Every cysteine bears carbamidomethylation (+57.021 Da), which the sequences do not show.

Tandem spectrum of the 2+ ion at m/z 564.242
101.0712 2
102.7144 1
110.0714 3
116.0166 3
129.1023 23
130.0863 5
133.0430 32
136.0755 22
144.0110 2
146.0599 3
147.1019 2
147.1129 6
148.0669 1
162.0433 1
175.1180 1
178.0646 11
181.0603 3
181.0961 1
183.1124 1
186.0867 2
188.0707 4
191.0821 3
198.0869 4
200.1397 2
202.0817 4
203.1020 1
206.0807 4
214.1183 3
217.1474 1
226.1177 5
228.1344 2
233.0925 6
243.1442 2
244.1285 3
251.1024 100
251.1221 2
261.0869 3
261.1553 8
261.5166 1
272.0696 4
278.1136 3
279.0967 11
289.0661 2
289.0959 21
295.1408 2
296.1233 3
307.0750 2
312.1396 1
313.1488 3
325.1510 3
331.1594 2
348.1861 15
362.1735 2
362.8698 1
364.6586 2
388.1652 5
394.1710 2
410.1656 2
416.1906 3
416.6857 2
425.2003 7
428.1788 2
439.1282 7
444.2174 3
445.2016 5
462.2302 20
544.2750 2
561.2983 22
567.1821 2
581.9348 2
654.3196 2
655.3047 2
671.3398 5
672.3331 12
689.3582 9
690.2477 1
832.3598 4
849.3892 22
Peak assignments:
* 147.1129 = y1
* 261.1553 = y2
* 348.1861 = y3
* 462.2302 = y4
* 561.2983 = y5
* 689.3582 = y6
* 849.3892 = y7
* 425.2003 = y7++
* 279.0967 = b2
* 439.1282 = b3
* 567.1821 = b4
* 129.1023 = y1-H2O
* 130.0863 = y1-NH3
* 243.1442 = y2-H2O
* 244.1285 = y2-NH3
* 331.1594 = y3-NH3
* 444.2174 = y4-H2O
* 445.2016 = y4-NH3
* 544.2750 = y5-NH3
* 671.3398 = y6-H2O
* 672.3331 = y6-NH3
* 832.3598 = y7-NH3
* 416.1906 = y7-H2O++
* 416.6857 = y7-NH3++
* 261.0869 = b2-H2O
* 251.1024 = a2
* 200.1397 = int(QV-CO)
* 202.0817 = int(NS)
* 214.1183 = int(VN)
* 228.1344 = int(QV)
* 289.0959 = int(CQ)
* 388.1652 = int(CQV)
* 101.0712 = imm. Q
* 133.0430 = imm. C(cam)
* 136.0755 = imm. Y
ID: DYCQVNSNK
Reliability: very strong, 99%
Mods: only the fixed ones
Formula: C45H70N14O18S
Monoisotopic mass: 1126.4713 Da
Share of listed intensity explained: 78%
Cleavages seen: 7 of 8
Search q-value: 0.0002
Measured neutral mass: 1126.469 Da

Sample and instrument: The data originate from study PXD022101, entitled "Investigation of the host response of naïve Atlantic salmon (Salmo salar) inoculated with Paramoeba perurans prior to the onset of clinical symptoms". Organism of origin: Salmo salar. Recorded for this sample: material: blood serum. The protein sample was treated with trypsin for digestion. Precursors were fragmented using HCD; instrument: Q Exactive.